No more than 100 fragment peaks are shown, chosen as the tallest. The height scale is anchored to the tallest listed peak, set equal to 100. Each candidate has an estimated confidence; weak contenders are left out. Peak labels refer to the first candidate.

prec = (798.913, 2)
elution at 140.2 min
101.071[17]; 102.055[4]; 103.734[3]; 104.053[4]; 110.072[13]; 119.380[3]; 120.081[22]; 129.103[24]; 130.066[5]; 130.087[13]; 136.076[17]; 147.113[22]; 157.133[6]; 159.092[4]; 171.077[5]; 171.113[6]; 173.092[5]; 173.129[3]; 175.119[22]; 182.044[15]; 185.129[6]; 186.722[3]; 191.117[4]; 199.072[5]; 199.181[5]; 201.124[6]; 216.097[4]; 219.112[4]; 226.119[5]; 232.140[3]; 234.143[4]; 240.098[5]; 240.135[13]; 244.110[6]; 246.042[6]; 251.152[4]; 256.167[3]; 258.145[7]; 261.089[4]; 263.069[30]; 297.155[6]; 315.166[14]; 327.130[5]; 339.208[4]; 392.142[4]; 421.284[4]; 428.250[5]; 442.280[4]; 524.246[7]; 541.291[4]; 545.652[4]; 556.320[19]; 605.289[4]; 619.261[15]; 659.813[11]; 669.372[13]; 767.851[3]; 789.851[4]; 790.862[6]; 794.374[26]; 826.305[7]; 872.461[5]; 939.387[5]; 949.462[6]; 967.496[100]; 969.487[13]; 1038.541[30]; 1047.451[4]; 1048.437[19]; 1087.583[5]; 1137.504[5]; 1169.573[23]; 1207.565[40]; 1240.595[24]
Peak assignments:
* 101.071 = imm Q
* 104.053 = imm M
* 171.113 = b(2)
* 175.119 = y(1)
* 232.140 = y(2)
* 240.135 = b(3)-H2O
* 258.145 = b(3)
* 297.155 = int APQ
* 315.166 = int GSVA
* 327.130 = int DNP
* 428.250 = b(5)
* 442.280 = y(4)
* 556.320 = y(5)
* 967.496 = y(9)
* 1038.541 = y(10)
* 1169.573 = y(11)
Possible peptides: {"IGSVAMAPQADNPLGR": "very high, 99%"}
PTMs: none
Elemental formula: C67H113N21O22S
Theoretical neutral mass: 1595.8090 Da
Intensity explained: 35%
Source protein: Intermembrane lipid transfer protein VPS13B (VPS13B, Q7Z7G8)
Taxon: Homo sapiens
Observed mass: 1595.811 Da
Stretches of unproven order: I1-G2, V4-A5, P8-D11, P13-L14

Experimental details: The sample was obtained from Homo sapiens. Conditions of this sample: material: cell line; strain: IOSE7675. Peptides were produced with trypsin as the protease. Fragmentation type: HCD.